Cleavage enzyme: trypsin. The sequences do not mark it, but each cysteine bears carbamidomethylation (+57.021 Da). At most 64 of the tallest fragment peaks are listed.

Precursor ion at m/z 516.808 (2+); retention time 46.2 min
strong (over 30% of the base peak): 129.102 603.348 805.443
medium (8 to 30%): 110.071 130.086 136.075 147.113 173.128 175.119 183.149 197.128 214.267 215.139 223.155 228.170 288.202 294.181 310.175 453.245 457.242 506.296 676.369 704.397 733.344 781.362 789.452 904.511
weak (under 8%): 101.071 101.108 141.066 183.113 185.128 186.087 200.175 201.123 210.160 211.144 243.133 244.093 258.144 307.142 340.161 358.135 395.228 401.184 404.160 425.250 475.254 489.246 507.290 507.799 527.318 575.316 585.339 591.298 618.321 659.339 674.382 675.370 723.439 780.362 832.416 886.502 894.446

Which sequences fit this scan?
KVTTPPVYK, probability 0.99

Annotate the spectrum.
147.113 = y1, 310.175 = y2, 506.296 = y4, 603.348 = y5, 704.397 = y6, 805.443 = y7, 904.511 = y8, 228.170 = b2, 527.318 = b5, 723.439 = b7, 886.502 = b8, 129.102 = y1-H2O, 130.086 = y1-NH3, 210.160 = b2-H2O, 211.144 = b2-NH3, 101.108 = a1, 200.175 = a2, 507.799 = precursor-H2O(2+), 294.181 = int. PPV, 395.228 = int. TPPV, 457.242 = int. PPVY, 136.075 = Imm-Y

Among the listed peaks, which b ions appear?
b2, b5, b7 and b8.